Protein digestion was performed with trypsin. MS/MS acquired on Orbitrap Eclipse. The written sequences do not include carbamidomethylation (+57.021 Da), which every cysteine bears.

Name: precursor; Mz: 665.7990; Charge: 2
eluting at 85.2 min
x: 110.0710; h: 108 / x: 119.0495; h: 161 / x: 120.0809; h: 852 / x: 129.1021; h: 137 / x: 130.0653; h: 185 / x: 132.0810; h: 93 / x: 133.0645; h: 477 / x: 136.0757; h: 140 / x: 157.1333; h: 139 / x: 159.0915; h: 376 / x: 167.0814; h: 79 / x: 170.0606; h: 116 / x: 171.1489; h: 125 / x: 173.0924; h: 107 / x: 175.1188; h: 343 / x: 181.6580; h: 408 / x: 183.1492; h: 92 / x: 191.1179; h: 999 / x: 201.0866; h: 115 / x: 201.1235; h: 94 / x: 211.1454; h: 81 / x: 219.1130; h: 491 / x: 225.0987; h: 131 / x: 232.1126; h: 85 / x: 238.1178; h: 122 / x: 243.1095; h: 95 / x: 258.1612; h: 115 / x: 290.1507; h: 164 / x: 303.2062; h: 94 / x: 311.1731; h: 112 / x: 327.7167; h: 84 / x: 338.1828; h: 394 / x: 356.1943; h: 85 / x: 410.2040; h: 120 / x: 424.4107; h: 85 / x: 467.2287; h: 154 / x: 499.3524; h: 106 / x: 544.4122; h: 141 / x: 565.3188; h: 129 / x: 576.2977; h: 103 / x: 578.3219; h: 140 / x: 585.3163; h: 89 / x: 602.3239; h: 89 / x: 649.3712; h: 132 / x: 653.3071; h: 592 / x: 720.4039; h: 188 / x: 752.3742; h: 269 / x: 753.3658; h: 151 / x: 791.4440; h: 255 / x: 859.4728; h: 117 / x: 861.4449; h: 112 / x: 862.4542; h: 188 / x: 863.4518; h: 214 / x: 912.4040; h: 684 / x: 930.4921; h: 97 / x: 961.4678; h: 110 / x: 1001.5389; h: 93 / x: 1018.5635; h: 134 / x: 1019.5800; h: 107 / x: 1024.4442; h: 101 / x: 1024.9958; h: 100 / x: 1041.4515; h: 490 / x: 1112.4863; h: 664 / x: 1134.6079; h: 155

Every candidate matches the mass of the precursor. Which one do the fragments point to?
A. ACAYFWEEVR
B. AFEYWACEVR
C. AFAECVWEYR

Choose C, AFAECVWEYR. b and y ions matched to peaks: 1 for A, 3 for B and 10 for C.

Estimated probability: 0.99
Peak annotations: imm F at 120.08, imm Y at 136.08, imm W at 159.09, AE-CO internal at 173.09, y1 at 175.12, a2 at 191.12, AE internal at 201.09, b2 at 219.11, b3 at 290.15, y2 at 338.18, y3 at 467.23, y4 at 653.31, y5 at 752.37, y6 at 912.40, y7 at 1041.45, y8 at 1112.49
Further peaks fit a co-eluting peptide: ALQNLAAAGFAGVK (2+), giving y3 at 303.21, y7 at 649.37, y8 at 720.40, y9 at 791.44, y11 at 1018.56